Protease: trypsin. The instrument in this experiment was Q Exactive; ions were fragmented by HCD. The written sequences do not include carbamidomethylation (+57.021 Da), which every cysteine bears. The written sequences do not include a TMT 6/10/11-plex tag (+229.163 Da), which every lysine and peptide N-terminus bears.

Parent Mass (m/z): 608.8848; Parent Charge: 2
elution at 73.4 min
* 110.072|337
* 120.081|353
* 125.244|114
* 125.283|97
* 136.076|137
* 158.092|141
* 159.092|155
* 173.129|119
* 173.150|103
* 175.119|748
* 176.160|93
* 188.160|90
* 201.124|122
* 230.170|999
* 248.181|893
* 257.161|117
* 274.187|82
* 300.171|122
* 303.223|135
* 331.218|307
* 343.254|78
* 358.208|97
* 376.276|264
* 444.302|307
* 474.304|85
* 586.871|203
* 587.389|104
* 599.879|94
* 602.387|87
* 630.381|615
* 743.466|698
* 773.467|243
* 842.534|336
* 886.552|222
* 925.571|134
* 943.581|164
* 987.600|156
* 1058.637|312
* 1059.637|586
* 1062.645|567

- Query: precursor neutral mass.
  Using (m/z − 1.00728) × 2, the mass is 1215.755 Da.

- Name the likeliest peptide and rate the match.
  1. TLWLVTVR: very high

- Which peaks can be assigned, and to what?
  230.170: tag ion
175.119: y1
743.466: b4
630.381: b3
842.534: b5
331.218: b1
444.302: b2
773.467: y6
886.552: y7
943.581: b6
159.092: imm(W)
158.092: y1-NH3
303.223: a1
925.571: b6-H2O
300.171: int(LW)
201.124: int(VT)
173.129: int(VT-CO)
257.161: y2-NH3
587.389: y5
358.208: y3-NH3
599.879: p-H2O 2+
602.387: a3
474.304: y4
274.187: y2

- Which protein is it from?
  PrdX deacylase domain-containing protein 1 (prorsd1, A0A8C4ZQ57), residues 59 to 66.

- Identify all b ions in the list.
  b1, b2, b3, b4, b5 and b6.

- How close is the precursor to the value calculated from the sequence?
  Computed m/z 608.8844, giving +0.7 ppm error.